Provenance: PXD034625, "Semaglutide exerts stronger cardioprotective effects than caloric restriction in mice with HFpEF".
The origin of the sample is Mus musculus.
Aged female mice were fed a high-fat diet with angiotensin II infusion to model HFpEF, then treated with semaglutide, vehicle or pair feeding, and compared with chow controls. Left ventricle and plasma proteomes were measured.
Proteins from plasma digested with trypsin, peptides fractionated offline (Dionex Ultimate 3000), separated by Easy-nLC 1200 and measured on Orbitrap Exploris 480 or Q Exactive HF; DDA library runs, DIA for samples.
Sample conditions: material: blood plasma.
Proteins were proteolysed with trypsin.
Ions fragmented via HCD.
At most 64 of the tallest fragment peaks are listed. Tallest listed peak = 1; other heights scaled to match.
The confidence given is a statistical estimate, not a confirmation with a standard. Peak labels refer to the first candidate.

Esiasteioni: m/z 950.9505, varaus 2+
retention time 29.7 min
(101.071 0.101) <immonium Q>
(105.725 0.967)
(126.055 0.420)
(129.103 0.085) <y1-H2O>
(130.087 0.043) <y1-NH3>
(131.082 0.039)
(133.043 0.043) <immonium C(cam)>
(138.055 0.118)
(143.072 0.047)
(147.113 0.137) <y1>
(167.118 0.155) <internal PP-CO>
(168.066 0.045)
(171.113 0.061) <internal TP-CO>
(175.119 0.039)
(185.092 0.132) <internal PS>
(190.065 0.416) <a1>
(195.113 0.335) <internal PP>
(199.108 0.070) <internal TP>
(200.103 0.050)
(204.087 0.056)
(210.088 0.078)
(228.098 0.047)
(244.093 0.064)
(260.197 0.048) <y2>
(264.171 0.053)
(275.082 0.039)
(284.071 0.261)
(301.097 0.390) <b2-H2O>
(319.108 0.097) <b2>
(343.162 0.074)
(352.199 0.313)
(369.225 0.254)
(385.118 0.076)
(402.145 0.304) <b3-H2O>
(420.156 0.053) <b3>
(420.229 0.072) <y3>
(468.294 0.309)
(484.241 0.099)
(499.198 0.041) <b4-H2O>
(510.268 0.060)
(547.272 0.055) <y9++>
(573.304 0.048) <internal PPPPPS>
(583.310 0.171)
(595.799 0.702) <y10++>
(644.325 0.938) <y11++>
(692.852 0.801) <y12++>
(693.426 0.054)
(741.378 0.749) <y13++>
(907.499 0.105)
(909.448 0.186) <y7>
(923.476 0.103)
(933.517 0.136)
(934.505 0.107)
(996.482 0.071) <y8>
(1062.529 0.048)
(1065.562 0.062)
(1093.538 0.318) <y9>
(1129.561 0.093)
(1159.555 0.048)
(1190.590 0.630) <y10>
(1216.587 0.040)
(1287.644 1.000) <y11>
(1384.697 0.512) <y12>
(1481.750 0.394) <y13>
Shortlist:
1. [+57.0215]-C[+57.0215]TTPPPPPSPTYQC[+57.0215]LK, 70%
Neutral mass: 1899.886 Da